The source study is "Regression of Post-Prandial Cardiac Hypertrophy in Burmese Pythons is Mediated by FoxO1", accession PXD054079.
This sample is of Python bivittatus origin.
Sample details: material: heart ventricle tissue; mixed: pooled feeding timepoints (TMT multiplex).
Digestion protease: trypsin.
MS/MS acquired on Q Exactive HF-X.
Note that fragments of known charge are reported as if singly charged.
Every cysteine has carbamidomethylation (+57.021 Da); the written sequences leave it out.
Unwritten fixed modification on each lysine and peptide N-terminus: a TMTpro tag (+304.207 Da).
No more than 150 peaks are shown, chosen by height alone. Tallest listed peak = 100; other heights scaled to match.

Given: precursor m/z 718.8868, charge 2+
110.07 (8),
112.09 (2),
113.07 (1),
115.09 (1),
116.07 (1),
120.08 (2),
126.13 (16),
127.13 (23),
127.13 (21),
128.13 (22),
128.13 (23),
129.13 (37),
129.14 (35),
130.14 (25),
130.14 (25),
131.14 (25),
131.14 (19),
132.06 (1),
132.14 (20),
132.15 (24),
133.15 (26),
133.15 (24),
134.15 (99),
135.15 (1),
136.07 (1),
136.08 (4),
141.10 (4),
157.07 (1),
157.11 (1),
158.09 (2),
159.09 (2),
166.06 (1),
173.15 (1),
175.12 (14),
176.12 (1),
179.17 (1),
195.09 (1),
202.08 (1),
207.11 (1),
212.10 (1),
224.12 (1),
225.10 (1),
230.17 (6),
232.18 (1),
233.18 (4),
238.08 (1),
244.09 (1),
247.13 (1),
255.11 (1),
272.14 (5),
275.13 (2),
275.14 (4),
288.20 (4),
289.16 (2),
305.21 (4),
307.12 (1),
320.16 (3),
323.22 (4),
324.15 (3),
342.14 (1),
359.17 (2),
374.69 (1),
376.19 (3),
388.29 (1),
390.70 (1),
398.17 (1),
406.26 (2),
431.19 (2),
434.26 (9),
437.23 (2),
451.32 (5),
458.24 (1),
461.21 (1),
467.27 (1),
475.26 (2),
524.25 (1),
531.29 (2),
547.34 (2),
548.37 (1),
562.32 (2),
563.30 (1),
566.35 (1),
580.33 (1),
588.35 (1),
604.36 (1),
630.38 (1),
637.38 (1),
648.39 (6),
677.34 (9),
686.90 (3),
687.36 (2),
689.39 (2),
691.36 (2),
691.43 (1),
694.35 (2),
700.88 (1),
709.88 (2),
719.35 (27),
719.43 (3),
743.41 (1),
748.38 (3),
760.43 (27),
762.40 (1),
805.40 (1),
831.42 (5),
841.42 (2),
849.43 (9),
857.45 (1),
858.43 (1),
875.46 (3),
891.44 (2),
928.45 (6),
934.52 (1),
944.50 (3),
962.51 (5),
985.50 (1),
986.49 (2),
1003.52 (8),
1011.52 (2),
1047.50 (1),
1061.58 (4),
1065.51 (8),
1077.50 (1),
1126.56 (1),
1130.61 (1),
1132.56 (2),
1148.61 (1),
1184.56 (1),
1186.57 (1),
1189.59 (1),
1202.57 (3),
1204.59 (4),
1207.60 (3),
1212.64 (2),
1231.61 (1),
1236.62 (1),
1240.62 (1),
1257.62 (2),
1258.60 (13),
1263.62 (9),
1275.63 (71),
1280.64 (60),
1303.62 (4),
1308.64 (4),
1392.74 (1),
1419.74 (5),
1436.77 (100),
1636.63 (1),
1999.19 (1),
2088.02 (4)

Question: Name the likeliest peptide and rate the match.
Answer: EQDATLVSNR 0.99

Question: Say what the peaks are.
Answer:
mz,ion
112.09,imm. R-17
126.13,reporter
127.13,reporter
127.13,reporter
128.13,reporter
128.13,reporter
129.13,reporter
129.14,reporter
130.14,reporter
130.14,reporter
131.14,reporter
131.14,reporter
132.14,reporter
132.15,reporter
133.15,reporter
133.15,reporter
134.15,reporter
135.15,reporter
157.11,y1-18
158.09,y1-17
175.12,y1
176.12,y1 isotope
272.14,y2-17
289.16,y2
305.21,cleaved tag
359.17,y3-17
376.19,y3
406.26,a1
434.26,b1
458.24,y4-17
475.26,y4
562.32,b2
588.35,y5
677.34,b3
689.39,y6
709.88,precursor-18^2
743.41,y7-17
748.38,b4
760.43,y7
831.42,b5-18
849.43,b5
857.45,y8-18
858.43,y8-17
875.46,y8
934.52,a6
944.50,b6-18
962.51,b6
985.50,y9-18
986.49,y9-17
1003.52,y9
1061.58,b7
1130.61,b8-18
1148.61,b8
1436.77,precursor